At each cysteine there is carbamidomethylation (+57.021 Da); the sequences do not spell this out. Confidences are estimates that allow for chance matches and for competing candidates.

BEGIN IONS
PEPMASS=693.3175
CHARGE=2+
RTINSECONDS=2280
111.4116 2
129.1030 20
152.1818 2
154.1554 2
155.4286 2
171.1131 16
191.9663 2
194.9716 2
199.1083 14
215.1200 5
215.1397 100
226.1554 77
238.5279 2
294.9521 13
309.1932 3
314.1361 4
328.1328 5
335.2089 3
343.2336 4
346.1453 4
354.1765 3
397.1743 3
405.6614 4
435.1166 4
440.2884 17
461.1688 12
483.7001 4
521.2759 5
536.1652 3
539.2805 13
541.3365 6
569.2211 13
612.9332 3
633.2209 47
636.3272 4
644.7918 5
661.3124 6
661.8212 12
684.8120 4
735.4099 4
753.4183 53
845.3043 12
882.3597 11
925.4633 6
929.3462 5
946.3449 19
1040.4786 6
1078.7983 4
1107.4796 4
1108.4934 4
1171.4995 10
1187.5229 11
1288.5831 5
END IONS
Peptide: PTM[Oxidation]DGDPDTPKPV (prob. 0.99)
Modifications: oxidation on M3
Monoisotopic mass: 1384.6180 Da
Precursor mass error: +1.7 ppm
Intensity explained: 78%
Bond coverage: 9 of 12
From protein: Cathelicidin antimicrobial peptide (CAMP, P49913)
Location: 65-77
Peak assignments: y2 = 215.1397, y3 = 343.2336, y4 = 440.2884, y5 = 541.3365, y7 = 753.4183, y9 = 925.4633, y10 = 1040.4786, y11 = 1187.5229, y12 = 1288.5831, y12²⁺ = 644.7918, b2 = 199.1083, b3 = 346.1453, b4 = 461.1688, b6 = 633.2209, b8 = 845.3043, b9 = 946.3449, b11 = 1171.4995, y7-H2O = 735.4099, b3-H2O = 328.1328, b4-CH4SO = 397.1743, b6-CH4SO = 569.2211, a2 = 171.1131, prec-NH3²⁺ = 684.8120, PK internal = 226.1554, PDT internal = 314.1361, M[Oxidation]DGD internal = 435.1166, PDTPK internal = 539.2805

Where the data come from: The origin of the sample is Homo sapiens. MS/MS fragmentation: HCD.